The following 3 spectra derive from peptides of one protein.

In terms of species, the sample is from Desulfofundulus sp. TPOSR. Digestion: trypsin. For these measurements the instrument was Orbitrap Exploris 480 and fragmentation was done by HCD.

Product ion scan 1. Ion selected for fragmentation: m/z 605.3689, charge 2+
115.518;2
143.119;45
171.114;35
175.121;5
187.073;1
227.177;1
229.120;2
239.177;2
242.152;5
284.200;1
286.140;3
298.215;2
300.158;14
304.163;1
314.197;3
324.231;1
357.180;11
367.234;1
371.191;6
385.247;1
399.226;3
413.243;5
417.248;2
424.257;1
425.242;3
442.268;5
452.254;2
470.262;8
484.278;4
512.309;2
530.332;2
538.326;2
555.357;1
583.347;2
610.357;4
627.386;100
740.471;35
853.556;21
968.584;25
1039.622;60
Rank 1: AVADLLPILER, 0.99
Fragment assignments:
115.518;2 = unassigned
143.119;45 = a2
171.114;35 = b2
175.121;5 = y1
187.073;1 = int AD
227.177;1 = int LL
229.120;2 = int DL
239.177;2 = unassigned
242.152;5 = b3
284.200;1 = unassigned
286.140;3 = int VAD
298.215;2 = unassigned
300.158;14 = int ADL
304.163;1 = y2
314.197;3 = y5(2+)
324.231;1 = int LLP
357.180;11 = b4
367.234;1 = unassigned
371.191;6 = unassigned
385.247;1 = unassigned
399.226;3 = int VADL
413.243;5 = int ADLL
417.248;2 = y3
424.257;1 = unassigned
425.242;3 = unassigned
442.268;5 = a5
452.254;2 = b5-18
470.262;8 = b5
484.278;4 = unassigned
512.309;2 = unassigned
530.332;2 = y4
538.326;2 = unassigned
555.357;1 = a6
583.347;2 = b6
610.357;4 = y5-17
627.386;100 = y5
740.471;35 = y6
853.556;21 = y7
968.584;25 = y8
1039.622;60 = y9

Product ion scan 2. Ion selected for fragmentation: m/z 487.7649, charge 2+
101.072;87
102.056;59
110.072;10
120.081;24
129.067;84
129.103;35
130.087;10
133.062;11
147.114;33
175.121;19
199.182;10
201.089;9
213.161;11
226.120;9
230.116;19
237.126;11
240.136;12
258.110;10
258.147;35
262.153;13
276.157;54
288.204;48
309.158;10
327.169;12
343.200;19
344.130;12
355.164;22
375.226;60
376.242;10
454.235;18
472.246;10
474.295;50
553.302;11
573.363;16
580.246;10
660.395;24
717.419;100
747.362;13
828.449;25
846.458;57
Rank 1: GAEGSVVVEK, 0.99
Fragment assignments:
101.072;87 = a2
102.056;59 = imm(E)
110.072;10 = unassigned
120.081;24 = unassigned
129.067;84 = b2
129.103;35 = y1-18
130.087;10 = y1-17
133.062;11 = unassigned
147.114;33 = y1
175.121;19 = unassigned
199.182;10 = unassigned
201.089;9 = int AE
213.161;11 = unassigned
226.120;9 = unassigned
230.116;19 = a3
237.126;11 = unassigned
240.136;12 = unassigned
258.110;10 = b3
258.147;35 = y2-18
262.153;13 = unassigned
276.157;54 = y2
288.204;48 = unassigned
309.158;10 = unassigned
327.169;12 = unassigned
343.200;19 = int GSVV
344.130;12 = unassigned
355.164;22 = unassigned
375.226;60 = y3
376.242;10 = unassigned
454.235;18 = unassigned
472.246;10 = unassigned
474.295;50 = y4
553.302;11 = unassigned
573.363;16 = y5
580.246;10 = unassigned
660.395;24 = y6
717.419;100 = y7
747.362;13 = unassigned
828.449;25 = y8-18
846.458;57 = y8

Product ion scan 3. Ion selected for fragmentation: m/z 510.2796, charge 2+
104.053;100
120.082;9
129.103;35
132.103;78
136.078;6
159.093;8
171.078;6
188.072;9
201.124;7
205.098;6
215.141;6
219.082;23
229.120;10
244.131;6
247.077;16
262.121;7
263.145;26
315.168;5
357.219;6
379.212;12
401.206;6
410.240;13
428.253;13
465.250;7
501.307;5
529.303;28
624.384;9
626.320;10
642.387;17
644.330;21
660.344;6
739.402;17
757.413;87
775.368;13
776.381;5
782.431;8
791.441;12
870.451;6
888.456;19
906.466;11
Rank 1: LDKATIDML, 0.99
Fragment assignments:
104.053;100 = imm(M)
120.082;9 = unassigned
129.103;35 = unassigned
132.103;78 = y1
136.078;6 = unassigned
159.093;8 = unassigned
171.078;6 = unassigned
188.072;9 = unassigned
201.124;7 = a2
205.098;6 = unassigned
215.141;6 = int TI
219.082;23 = int DM-28
229.120;10 = b2
244.131;6 = int DK
247.077;16 = int DM
262.121;7 = unassigned
263.145;26 = y2
315.168;5 = int DKA
357.219;6 = b3
379.212;12 = b7(2+)
401.206;6 = int ATID
410.240;13 = b4-18
428.253;13 = b4
465.250;7 = unassigned
501.307;5 = a5
529.303;28 = b5
624.384;9 = b6-18
626.320;10 = unassigned
642.387;17 = b6
644.330;21 = unassigned
660.344;6 = unassigned
739.402;17 = b7-18
757.413;87 = b7
775.368;13 = unassigned
776.381;5 = unassigned
782.431;8 = unassigned
791.441;12 = y7
870.451;6 = b8-18
888.456;19 = b8
906.466;11 = y8

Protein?
Chaperonin GroEL (groEL, A0A1M6E6S5, Desulfofundulus thermosubterraneus).

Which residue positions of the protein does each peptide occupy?
AVADLLPILER (228-238), LDKATIDML (308-316), GAEGSVVVEK (458-467).

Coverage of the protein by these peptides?
The peptides include 30 of the 539 residues of the protein (6%).